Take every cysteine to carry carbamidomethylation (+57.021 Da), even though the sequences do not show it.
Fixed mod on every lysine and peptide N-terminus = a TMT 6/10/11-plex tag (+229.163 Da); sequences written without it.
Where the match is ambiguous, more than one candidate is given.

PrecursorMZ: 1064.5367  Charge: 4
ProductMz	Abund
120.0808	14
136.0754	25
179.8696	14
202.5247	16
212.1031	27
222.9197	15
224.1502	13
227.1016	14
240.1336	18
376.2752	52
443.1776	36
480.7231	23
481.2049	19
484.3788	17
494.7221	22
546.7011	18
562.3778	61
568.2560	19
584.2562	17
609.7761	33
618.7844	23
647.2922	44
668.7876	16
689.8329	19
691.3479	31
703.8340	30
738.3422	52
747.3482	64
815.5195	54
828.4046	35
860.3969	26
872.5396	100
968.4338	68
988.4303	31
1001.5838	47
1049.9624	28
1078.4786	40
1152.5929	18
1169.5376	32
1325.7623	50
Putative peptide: GSETSHCFTGLSPETDYGVTVFVQTPNLEGPGVSVK
Chance of being right: 99%
Competing matches: none
Mods: only the fixed ones | Chemical formula: C182[13C]8H294N44[15N]2O62S | Bond coverage: 18 of 35 | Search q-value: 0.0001 | Neutral mass: 4254.118 Da | Stretches of unproven order: G1-S5, P13-E14, T15-D16, V19-T25, P26-L28, P31-V33, S34-V35
Peaks accounted for: 376.2752 = y1 +K; 562.3778 = y3 +SV; 815.5195 = y6 +PGV; 872.5396 = y7 +G; 1001.5838 = y8 +E; 1325.7623 = y11 +PNL; 691.3479 = b5; 828.4046 = b6 +H; 988.4303 = b7 +C; 494.7221 = b7 2+; 568.2560 = b8 2+ +F; 618.7844 = b9 2+ +T; 647.2922 = b10 2+ +G; 703.8340 = b11 2+ +L; 747.3482 = b12 2+ +S; 860.3969 = b14 2+ +PE; 968.4338 = b16 2+ +TD; 1049.9624 = b17 2+ +Y; 1078.4786 = b18 2+ +G; 609.7761 = b9-H2O 2+; 738.3422 = b12-H2O 2+; 1169.5376 = b20-H2O 2+; 212.1031 = int. PN; 227.1016 = int. PE; 443.1776 = int. PETD; 120.0808 = F immonium; 136.0754 = Y immonium

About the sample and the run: Biological source: Felis catus. Conditions of this sample: material: kidney medulla. Digestion: trypsin. The mass spectrometer used for acquisition was Orbitrap Fusion Lumos.